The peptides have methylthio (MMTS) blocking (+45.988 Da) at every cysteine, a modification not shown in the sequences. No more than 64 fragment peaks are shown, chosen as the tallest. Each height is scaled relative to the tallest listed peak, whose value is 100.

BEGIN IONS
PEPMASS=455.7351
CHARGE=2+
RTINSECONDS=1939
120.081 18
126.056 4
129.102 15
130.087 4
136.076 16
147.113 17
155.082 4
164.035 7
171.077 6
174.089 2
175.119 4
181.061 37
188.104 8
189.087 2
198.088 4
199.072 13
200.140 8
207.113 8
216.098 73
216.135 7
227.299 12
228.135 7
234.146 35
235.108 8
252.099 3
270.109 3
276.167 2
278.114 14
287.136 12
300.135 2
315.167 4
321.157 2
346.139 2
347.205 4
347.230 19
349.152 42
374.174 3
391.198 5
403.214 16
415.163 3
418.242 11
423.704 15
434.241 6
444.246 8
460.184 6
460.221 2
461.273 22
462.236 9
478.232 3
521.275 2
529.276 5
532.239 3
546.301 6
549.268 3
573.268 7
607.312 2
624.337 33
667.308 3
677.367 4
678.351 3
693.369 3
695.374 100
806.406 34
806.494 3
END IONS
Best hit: SQAYNLSK, probability 99%
PTMs: none
Monoisotopic mass: 909.4556 Da
Error: +0.1 ppm
Explained intensity: 74%
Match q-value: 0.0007
Observed mass: 909.456 Da
Identified fragments: y1-H2O+ (129.102); y1-NH3+ (130.087); Imm-Y (136.076); y1+ (147.113); a2+ (188.104); b2-H2O+ (198.088); b2-NH3+ (199.072); internal NL-CO (200.140); internal AY-CO (207.113); b2+ (216.098); y2-H2O+ (216.135); internal NL (228.135); y2+ (234.146); internal AY (235.108); b3-NH3+ (270.109); internal YN (278.114); b3+ (287.136); internal NLS (315.167); y3+ (347.230); internal AYN (349.152); internal YNL (391.198); y7-H2O++ (403.214); y4-NH3+ (444.246); y4+ (461.273); internal AYNL (462.236); internal YNLS (478.232); y5-NH3+ (607.312); y5+ (624.337); y6-H2O+ (677.367); y6-NH3+ (678.351); y6+ (695.374); y7-NH3+ (806.406)

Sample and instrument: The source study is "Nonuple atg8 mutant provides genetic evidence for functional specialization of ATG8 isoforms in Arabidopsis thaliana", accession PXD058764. The sample under study is from Arabidopsis thaliana. Recorded for this sample: strain: Col-0; material: seedlings, 7-day-old; extract: streptavidin pull-down of biotinylated proteins, on-bead trypsin digest. Proteolytic enzyme: trypsin. The instrument was Orbitrap Exploris 480, and the fragmentation method was HCD.